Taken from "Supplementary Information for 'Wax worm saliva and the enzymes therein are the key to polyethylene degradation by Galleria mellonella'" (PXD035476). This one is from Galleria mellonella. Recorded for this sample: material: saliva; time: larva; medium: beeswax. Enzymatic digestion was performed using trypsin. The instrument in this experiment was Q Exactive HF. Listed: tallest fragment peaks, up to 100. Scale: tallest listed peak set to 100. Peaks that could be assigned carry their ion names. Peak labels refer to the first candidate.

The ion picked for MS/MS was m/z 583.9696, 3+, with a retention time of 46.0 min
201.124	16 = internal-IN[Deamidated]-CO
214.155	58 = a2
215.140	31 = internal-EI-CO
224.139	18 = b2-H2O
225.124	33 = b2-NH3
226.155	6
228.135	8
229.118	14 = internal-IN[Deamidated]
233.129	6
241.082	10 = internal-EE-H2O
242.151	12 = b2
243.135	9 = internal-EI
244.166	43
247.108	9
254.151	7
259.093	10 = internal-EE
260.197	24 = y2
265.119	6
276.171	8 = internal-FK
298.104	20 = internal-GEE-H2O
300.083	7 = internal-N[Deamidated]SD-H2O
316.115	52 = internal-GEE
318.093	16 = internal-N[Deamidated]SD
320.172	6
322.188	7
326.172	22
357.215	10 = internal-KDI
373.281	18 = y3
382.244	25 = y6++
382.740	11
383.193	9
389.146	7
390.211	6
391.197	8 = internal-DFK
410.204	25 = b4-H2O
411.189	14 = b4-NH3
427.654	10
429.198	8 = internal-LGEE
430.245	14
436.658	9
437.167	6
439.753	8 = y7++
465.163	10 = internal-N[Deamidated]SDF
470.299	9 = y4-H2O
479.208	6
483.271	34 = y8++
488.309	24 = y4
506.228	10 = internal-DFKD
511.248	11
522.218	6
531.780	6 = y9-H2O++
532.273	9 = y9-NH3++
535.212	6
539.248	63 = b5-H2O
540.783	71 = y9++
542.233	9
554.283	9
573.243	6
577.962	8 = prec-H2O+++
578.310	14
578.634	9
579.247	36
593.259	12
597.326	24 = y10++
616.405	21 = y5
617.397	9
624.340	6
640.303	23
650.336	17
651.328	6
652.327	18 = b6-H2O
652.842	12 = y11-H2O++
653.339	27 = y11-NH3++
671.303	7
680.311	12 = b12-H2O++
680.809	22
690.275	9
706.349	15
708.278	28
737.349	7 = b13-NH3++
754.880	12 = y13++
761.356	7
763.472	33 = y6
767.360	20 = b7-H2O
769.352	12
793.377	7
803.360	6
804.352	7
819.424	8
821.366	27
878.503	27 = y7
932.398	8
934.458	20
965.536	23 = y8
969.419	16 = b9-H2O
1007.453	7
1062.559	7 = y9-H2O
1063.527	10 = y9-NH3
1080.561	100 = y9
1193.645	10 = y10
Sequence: QLGEEIN[Deamidated]SDFKDILK, 99%
Mods: deamidation on N7
Monoisotopic mass: 1748.8832 Da
Share of listed intensity explained: 65%
Bonds covered: 10 of 14
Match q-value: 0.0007
Stretches of unproven order: Q1-L2, G3-E5, L14-K15